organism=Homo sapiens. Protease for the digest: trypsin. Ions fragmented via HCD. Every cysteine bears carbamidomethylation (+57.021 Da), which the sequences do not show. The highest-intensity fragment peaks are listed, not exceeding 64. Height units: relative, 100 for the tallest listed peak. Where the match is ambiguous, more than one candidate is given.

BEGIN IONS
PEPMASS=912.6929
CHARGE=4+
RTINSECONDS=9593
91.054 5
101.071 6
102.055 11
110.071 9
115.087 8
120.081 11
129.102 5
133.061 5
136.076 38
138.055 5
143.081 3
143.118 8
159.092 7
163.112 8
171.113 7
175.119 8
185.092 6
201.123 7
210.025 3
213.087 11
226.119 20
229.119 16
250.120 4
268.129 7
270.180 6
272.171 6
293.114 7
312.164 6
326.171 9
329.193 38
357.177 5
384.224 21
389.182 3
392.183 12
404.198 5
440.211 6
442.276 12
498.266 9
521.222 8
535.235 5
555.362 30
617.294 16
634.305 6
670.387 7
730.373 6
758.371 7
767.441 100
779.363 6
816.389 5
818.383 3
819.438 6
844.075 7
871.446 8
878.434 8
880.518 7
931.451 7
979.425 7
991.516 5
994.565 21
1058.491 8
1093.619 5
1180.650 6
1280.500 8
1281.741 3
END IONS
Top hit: VEYELSEEGDEPQ[Deamidated]YLDLPSTATSVNIPDLLPGR
Reliability: 0.80
Not ruled out: VEYELSEEGDEPQYLDLPSTATSVNIPDLLPGR via the M+1 peak (confidence 0.15)
Source protein: Fibronectin (FN1, P02751)
Protein positions: 752-784
Species: Homo sapiens
Peak labels (best match):
102.055 → E immonium
136.076 → Y immonium
175.119 → y1
185.092 → int PS
201.123 → a2
213.087 → int PD
229.119 → b2
293.114 → int EY
312.164 → y3-NH3
326.171 → int DLP
329.193 → y3
357.177 → int PSTA
384.224 → y7++
392.183 → b3
440.211 → int NIPD
442.276 → y4
521.222 → b4
535.235 → int EYEL
555.362 → y5
634.305 → b5
670.387 → y6
767.441 → y7
819.438 → y16++
880.518 → y8
979.425 → b8
994.565 → y9
1093.619 → y10
1180.650 → y11
1280.500 → b11